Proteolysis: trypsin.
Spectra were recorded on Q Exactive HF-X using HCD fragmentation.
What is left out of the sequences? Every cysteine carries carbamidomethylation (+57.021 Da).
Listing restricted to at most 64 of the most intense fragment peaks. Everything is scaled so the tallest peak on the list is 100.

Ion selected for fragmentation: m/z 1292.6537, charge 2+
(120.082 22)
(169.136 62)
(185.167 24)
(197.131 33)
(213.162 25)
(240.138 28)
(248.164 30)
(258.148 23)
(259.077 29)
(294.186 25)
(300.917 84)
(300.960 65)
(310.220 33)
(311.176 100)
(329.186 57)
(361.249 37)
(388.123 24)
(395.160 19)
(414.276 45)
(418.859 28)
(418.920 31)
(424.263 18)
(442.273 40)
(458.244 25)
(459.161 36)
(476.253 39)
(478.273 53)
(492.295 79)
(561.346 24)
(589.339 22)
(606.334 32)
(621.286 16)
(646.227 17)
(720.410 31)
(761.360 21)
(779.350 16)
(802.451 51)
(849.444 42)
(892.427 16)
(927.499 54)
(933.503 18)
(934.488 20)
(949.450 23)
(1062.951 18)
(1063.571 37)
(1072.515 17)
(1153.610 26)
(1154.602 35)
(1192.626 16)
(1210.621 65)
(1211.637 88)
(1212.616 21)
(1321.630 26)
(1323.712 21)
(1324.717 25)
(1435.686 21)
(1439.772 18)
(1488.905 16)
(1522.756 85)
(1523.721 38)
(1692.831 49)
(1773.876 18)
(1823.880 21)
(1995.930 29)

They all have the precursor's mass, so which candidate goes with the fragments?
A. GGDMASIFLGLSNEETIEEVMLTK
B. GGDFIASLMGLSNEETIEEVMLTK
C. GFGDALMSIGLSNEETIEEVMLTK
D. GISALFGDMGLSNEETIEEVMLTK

Selected: D, GISALFGDMGLSNEETIEEVMLTK. Matched b and y fragment ions: 14 for A, 14 for B, 14 for C and 19 for D.

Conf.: 0.99
Fragment ions: imm(F) = 120.082, b3-18 = 240.138, y2 = 248.164, b3 = 258.148, b4-18 = 311.176, b4 = 329.186, y3 = 361.249, a5 = 414.276, b5-18 = 424.263, b5 = 442.273, y4 = 492.295, a6 = 561.346, b6 = 589.339, y6 = 720.410, y7 = 849.444, b9 = 892.427, b10 = 949.450, y9 = 1063.571, y10 = 1192.626, y11 = 1321.630, y12 = 1435.686, y13 = 1522.756, y15 = 1692.831, y16 = 1823.880, y18 = 1995.930